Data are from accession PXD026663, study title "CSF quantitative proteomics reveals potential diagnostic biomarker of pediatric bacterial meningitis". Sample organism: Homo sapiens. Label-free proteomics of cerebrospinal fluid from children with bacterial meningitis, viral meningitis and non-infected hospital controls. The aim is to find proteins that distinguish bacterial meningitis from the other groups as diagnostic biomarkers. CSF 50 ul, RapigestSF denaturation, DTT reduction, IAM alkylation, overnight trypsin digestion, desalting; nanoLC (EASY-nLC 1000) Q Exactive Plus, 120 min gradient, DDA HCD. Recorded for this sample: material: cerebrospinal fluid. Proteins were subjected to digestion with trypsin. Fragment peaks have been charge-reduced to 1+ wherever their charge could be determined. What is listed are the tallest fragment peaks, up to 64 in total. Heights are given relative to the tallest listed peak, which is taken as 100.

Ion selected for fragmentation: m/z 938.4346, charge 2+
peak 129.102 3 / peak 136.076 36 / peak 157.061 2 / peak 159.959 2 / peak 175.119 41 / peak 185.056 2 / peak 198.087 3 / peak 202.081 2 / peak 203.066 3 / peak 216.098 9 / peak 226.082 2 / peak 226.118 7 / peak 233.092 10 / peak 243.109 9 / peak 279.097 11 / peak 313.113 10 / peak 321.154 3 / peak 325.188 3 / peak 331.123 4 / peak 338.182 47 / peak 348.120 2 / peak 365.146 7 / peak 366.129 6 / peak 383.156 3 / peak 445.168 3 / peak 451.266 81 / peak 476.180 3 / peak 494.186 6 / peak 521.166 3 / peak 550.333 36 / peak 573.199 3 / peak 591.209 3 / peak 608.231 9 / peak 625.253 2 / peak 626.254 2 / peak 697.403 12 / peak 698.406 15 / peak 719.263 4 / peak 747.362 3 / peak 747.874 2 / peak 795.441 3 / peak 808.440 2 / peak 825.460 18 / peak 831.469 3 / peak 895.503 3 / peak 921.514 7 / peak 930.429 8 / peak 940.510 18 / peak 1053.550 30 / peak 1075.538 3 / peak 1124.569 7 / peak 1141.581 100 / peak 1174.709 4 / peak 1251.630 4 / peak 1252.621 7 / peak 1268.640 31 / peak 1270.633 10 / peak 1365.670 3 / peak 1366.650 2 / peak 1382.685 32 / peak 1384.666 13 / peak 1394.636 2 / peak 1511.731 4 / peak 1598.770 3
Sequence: YN(deam)SQNQSNNQFVLYR, probability 98%
Modified residues: deamidation on N2; Formula: C81H118N24O28; Matched intensity: 63%; Backbone bonds with an ion: 11 of 14; Protein: Kininogen-1 (KNG1, P01042); Location: 44-58; Organism: Homo sapiens; Neutral mass: 1874.855 Da; Order taken from the database: Y1-N2, Q6-S7
Identified fragments: 136.08 [immonium Y]; 175.12 [y1]; 185.06 [int N(deam)S-H2O]; 198.09 [int SQ-H2O]; 202.08 [int SN]; 203.07 [int N(deam)S]; 216.10 [int SQ]; 243.11 [int QN]; 279.10 [b2]; 313.11 [int N(deam)SQ-H2O]; 321.15 [y2-NH3]; 331.12 [int N(deam)SQ]; 338.18 [y2]; 348.12 [b3-H2O]; 366.13 [b3]; 445.17 [int N(deam)SQN]; 451.27 [y3]; 476.18 [b4-H2O]; 494.19 [b4]; 550.33 [y4]; 591.21 [b5-NH3]; 608.23 [b5]; 697.40 [y5]; 719.26 [b6-NH3]; 747.36 [y12-NH3++]; 808.44 [y6-NH3]; 825.46 [y6]; 1053.55 [y8]; 1268.64 [y10]; 1382.69 [y11]